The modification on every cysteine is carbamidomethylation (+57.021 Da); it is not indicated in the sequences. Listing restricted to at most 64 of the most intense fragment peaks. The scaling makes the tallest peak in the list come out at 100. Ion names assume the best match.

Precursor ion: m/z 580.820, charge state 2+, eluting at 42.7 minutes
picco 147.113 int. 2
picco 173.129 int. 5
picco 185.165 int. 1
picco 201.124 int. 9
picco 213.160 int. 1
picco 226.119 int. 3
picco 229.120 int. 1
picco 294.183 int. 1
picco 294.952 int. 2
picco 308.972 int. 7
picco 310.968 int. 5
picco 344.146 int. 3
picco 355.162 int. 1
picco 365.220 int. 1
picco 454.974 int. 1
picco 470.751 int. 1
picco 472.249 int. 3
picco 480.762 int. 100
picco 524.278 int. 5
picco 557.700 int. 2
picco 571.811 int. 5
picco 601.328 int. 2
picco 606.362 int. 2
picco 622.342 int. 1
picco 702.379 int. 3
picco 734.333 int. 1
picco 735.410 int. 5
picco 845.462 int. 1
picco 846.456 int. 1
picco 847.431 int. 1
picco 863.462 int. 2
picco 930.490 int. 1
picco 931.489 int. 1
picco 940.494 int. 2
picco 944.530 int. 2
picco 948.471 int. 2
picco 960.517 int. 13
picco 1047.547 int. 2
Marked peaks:
| m/z | ion |
|---|---|
| 147.11 | y1+ |
| 294.18 | y2+ |
| 365.22 | y3+ |
| 606.36 | y5+ |
| 735.41 | y6+ |
| 863.46 | y7+ |
| 960.52 | y8+ |
| 480.76 | y8++ |
| 1047.55 | y9+ |
| 524.28 | y9++ |
| 201.12 | b2+ |
| 472.25 | y8-NH3++ |
| 173.13 | a2+ |
| 571.81 | prec-H2O++ |
| 226.12 | int. PQ |
| 355.16 | int. PQE |
Sequence: LSPQELQAFK - confident, 99%
Molecular formula: C53H85N13O16 | Share of listed intensity explained: 78% | Backbone bonds with an ion: 8 of 9 | Measured neutral mass: 1159.625 Da | Stretches of unproven order: L6-Q7

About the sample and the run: In terms of species, the sample is from Homo sapiens. The spectra were recorded with HCD fragmentation.